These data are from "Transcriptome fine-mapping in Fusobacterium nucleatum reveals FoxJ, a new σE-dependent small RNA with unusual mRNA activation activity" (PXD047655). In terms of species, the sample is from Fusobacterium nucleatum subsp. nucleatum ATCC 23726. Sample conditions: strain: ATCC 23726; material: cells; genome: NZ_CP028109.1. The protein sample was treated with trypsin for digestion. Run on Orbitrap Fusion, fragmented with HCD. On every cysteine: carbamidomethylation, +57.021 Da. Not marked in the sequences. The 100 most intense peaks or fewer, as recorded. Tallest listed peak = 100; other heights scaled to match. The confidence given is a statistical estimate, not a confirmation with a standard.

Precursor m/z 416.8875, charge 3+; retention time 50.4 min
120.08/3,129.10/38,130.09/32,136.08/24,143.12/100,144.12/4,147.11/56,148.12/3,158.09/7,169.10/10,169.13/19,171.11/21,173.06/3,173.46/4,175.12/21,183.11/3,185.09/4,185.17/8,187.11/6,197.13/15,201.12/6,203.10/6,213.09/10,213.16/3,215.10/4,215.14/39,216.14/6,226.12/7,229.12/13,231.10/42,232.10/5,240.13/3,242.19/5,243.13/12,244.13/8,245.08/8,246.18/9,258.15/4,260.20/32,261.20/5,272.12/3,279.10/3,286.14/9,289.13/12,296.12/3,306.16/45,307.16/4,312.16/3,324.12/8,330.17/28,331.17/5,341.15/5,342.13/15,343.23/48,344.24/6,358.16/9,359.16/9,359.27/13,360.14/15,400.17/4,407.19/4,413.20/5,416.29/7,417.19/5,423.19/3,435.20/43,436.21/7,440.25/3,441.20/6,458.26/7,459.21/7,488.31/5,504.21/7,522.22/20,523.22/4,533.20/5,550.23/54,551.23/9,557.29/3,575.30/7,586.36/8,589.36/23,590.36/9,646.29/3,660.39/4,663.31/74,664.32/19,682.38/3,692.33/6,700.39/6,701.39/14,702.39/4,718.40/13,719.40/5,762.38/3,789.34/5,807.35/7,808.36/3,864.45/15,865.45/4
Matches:
* VDGIYDKDPVK: 99%
PTMs: none; Chemical formula: C56H89N13O19; Monoisotopic mass: 1247.6398 Da; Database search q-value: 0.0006; Protein's organism: Fusobacterium nucleatum; Order not shown by the fragments: none
Fragment matches:
y1 +K: 147.11
y2 +V: 246.18
y3 +P: 343.23
y4 +D: 458.26
y5 +K: 586.36
y6 +D: 701.39
y7 +Y: 864.45
y10++ +DGI: 575.30
b2 +VD: 215.10
b3 +G: 272.12
y1-H2O: 129.10
y1-NH3: 130.09
y4-H2O: 440.25
a2: 187.11
a3: 244.13
int DGI: 286.14
int DPV: 312.16
int DKD: 359.16
int YDK: 407.19
int YDKD: 522.22
immonium Y: 136.08
y1 iso1: 148.12
y3 iso1: 344.24
int YDKD iso1: 523.22
y6 iso1: 702.39
y7 iso1: 865.45
Further peaks fit a co-eluting peptide: AVIDEMR, 2+, precursor 417.21. Ions: b2 171.11, y1 175.12, y2 306.16, y3 435.20, y4 550.23, y5 663.31, y6 762.38